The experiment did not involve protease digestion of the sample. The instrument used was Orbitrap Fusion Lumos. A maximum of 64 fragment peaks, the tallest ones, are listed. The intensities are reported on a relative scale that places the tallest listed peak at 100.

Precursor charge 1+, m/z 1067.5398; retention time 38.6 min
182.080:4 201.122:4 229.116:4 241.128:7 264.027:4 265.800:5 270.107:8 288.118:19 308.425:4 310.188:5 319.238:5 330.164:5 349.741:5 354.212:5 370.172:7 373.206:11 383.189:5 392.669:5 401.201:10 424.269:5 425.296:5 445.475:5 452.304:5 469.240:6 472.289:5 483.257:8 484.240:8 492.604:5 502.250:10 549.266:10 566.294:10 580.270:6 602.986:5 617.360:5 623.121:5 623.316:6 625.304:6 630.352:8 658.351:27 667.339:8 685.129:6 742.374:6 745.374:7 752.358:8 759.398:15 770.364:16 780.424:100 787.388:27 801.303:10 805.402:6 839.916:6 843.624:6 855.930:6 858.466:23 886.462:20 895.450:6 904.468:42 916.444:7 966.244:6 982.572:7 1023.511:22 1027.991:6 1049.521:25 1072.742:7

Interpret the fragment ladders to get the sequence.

For the precursor at m/z 1067.5398 in charge state 1+, the neutral mass is 1066.533 Da.

y ions, from the C-terminus, starting at water plus a proton (19.018):
y1 182.080: +163.062 = Y
y 566.294: +384.214 = residues left unassigned
y 667.339: +101.045 = T
y 780.424: +113.085 = L/I
y 895.450: +115.026 = D
Going from the last y ion to the whole peptide (MH+): 172.09 = tentatively A + T, order unknown

Reading the b ions from the N-terminus, with a proton (1.007) as the start:
b 288.118: +287.111 = tentatively T + W, order unknown
b 401.201: +113.083 = L/I
b 502.250: +101.049 = T
b 658.351: +156.101 = R
b 787.388: +129.037 = E
b 886.462: +99.074 = V
Delta (MH+ - H2O - last b): 163.07 = Y

These singly charged ions give only part of the sequence: <gap 172.09>DLTREVY. Any L could be I.

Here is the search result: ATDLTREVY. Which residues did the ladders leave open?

172.09 Da is AT, whose residues add up to 172.085.
Its calculated mass is 1066.529 Da, and the precursor gives 1066.533.

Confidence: confident
Annotated peaks: y1 at 182.080; y4 at 566.294; y5 at 667.339; y6 at 780.424; y7 at 895.450; b3 at 288.118; b4 at 401.201; b5 at 502.250; b6 at 658.351; b7 at 787.388; b8 at 886.462; y4-NH3 at 549.266; b4-H2O at 383.189; b5-H2O at 484.240; b7-NH3 at 770.364; a4 at 373.206; a6 at 630.352; a7 at 759.398; a8 at 858.466; p-H2O at 1049.521; internal DL-CO at 201.122; internal DL at 229.116; internal TDL at 330.164